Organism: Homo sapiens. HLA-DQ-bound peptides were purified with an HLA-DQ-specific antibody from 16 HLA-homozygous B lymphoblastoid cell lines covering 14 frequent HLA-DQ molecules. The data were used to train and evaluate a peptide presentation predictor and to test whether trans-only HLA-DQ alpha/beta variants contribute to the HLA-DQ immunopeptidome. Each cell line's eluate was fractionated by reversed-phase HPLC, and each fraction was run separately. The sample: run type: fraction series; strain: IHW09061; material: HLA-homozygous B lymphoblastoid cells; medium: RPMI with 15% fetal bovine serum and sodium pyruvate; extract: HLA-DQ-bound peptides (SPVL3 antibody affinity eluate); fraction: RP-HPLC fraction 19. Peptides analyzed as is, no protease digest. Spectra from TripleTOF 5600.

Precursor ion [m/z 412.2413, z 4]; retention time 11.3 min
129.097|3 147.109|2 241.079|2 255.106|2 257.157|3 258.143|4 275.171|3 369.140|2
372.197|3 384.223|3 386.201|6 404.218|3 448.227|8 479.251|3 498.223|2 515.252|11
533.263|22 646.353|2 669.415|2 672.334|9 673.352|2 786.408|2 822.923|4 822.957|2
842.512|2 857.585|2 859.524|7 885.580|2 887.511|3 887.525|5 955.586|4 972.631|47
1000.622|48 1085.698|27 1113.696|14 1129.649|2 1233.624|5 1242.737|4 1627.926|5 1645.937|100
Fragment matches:
y(1)	147.11
b(2)-NH3	255.11
b(4) 2+	257.16
y(2)-NH3	258.14
y(2)	275.17
y(3)-H2O	386.20
y(3)	404.22
y(4)-H2O	515.25
y(4)	533.26
y(5)	646.35
b(5)	669.42
a(7)	859.52
b(7)	887.53
b(8)	1000.62
a(9)	1085.70
b(9)	1113.70
b(10)	1242.74
p	1645.94
Candidate peptides:
- DRIKRAFLIEEQK (prob. 99%)
PTMs: none | Molecular formula: C73H124N22O21 | Share of listed intensity explained: 70% | Cleavages seen: 8 of 12 | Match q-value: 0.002 | Source protein: Large ribosomal subunit protein eL34 (RPL34, P49207) | Neutral mass: 1644.936 Da